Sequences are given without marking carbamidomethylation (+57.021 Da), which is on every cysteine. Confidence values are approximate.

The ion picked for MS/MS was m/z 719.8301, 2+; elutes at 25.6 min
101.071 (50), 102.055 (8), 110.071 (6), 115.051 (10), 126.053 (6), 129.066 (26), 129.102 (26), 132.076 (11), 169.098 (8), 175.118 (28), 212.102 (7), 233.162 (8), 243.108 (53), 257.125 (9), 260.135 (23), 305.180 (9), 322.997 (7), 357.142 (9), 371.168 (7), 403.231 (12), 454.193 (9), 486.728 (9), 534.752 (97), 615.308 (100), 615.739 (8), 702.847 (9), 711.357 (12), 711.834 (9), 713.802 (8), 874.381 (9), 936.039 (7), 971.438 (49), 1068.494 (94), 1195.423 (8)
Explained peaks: 101.071 -> imm Q, 102.055 -> imm E, 115.051 -> b2, 175.118 -> y1, 243.108 -> b3, 257.125 -> int. QQ, 357.142 -> int. PGSD, 371.168 -> b4, 403.231 -> y3, 454.193 -> int. PPGSD, 534.752 -> y10^2, 615.308 -> y5, 874.381 -> y8, 971.438 -> y9, 1068.494 -> y10
Assignment: GGQQPPGSDPDVER (prob. 99%)
Calculated mass: 1437.6484 Da
Precursor mass error: -1.9 ppm
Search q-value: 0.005
Protein match: Uncharacterized protein (D9Q98_002064, A0A9D4Z0W6)
Position in protein: 59-72
Taxon: Chlorella vulgaris
Neutral mass: 1437.646 Da
Stretches of unproven order: G7-D9, P10-D11, V12-E13

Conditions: Taxonomy: Chlorella vulgaris. Recorded for this sample: material: whole cells; treatment: spark discharge; extract: pellet; time: directly processed. Cleaved with trypsin. Instrument used: Q Exactive. Fragmentation used: HCD.